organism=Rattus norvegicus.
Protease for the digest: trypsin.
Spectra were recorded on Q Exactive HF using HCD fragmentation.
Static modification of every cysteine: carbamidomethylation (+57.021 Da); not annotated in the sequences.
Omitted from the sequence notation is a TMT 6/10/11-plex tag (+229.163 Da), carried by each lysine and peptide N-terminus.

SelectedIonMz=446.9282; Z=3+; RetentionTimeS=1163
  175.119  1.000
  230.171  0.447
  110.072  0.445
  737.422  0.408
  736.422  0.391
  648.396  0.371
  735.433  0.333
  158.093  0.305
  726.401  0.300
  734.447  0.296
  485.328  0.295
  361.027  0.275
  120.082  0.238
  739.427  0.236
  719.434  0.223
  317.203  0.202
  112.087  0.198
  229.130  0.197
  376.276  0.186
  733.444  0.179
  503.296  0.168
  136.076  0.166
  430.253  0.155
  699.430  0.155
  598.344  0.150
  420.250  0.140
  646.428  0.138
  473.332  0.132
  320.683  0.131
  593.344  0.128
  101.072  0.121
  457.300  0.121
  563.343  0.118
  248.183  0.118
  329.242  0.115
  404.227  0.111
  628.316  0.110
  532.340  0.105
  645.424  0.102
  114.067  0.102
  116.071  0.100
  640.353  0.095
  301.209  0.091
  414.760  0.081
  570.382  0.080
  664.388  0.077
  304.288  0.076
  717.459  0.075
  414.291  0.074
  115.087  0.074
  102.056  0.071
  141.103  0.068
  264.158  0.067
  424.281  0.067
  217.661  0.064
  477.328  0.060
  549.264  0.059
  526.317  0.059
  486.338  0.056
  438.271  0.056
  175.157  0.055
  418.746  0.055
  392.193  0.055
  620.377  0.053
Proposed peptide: VQLEHVQTR
Match confidence: near certain, 99%
Modifications: only the fixed ones
Elemental formula: C55[13C]4H100N17[15N]O17
Theoretical neutral mass: 1337.7618 Da
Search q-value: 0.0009
Protein: E3 ubiquitin-protein ligase BRE1B (Rnf40, Q8CJB9)
Annotated peaks: [(101.07, "immonium Q"), (102.06, "immonium E"), (110.07, "immonium H"), (112.09, "immonium R-NH3"), (158.09, "y1-NH3"), (175.12, "y1"), (230.17, "intact tag"), (320.68, "y5++"), (329.24, "b1"), (404.23, "y3"), (418.75, "b5++"), (457.30, "b2"), (503.30, "y4"), (570.38, "b3"), (640.35, "y5"), (699.43, "b4")]